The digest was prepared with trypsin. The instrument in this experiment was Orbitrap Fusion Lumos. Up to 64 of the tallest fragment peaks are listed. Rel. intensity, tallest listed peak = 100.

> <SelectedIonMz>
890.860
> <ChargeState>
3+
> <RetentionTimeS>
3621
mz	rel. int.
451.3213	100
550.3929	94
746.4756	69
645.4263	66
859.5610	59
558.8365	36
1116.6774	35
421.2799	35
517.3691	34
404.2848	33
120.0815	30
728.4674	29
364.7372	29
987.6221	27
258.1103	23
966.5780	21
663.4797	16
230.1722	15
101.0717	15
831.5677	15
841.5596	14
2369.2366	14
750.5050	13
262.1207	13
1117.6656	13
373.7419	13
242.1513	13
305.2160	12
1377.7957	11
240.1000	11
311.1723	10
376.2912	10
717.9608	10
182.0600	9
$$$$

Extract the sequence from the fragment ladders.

The precursor ion (m/z 890.860, charge 3+) has a neutral mass of 2669.558 Da.

y-ion ladder, read starting at the C-terminus, from H2O plus a proton (19.018):
y1 451.3213: +432.3035 = K(+304.21)
y2 550.3929: +99.0716 = V
y3 663.4797: +113.0868 = L/I
y4 750.5050: +87.0253 = S
y6 966.5780: +216.0730 = possibly D + T, or E + S
MH+ - last y ion: 1703.99 = an unresolved gap

b ladder from the N-terminus, baseline proton = 1.007:
b1 404.2848: +403.2775 = V with the terminal +304.21
b2 517.3691: +113.0843 = L/I
b3 645.4263: +128.0572 = Q
b4 746.4756: +101.0493 = T
b5 859.5610: +113.0854 = L/I
b6 987.6221: +128.0611 = Q
b7 1116.6774: +129.0553 = E
b9 1377.7957: +261.1183 = possibly F + N

Across the two ladders, b 1377.7957 to the complement of y 966.5780: 327.20 = an unresolved gap

Reading, N- to C-terminus: (+304.21)-VLQTLQE<gap 261.1183><gap 327.20><gap 216.0730>SLVK(+304.21) (unresolved stretches are given as masses). Read L as L or I.

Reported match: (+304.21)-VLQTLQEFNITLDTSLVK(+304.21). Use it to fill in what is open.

261.1183: FN, 261.111 by calculation
327.20: ITL, 327.216 by calculation
216.0730: DT, 216.075 by calculation
The whole peptide comes to 2669.550 Da, against 2669.558 measured.

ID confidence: very high, 99%
Peak labels: 101.0717 is immonium Q; 120.0815 is immonium F; 240.1000 is int QE-H2O; 242.1513 is int LQ; 258.1103 is int QE; 262.1207 is int FN; 305.2160 is whole tag; 376.2912 is a1; 404.2848 is b1; 451.3213 is y1; 517.3691 is b2; 550.3929 is y2; 645.4263 is b3; 663.4797 is y3; 728.4674 is b4-H2O; 746.4756 is b4; 750.5050 is y4; 831.5677 is a5; 841.5596 is b5-H2O; 859.5610 is b5; 966.5780 is y6; 987.6221 is b6; 1116.6774 is b7; 1377.7957 is b9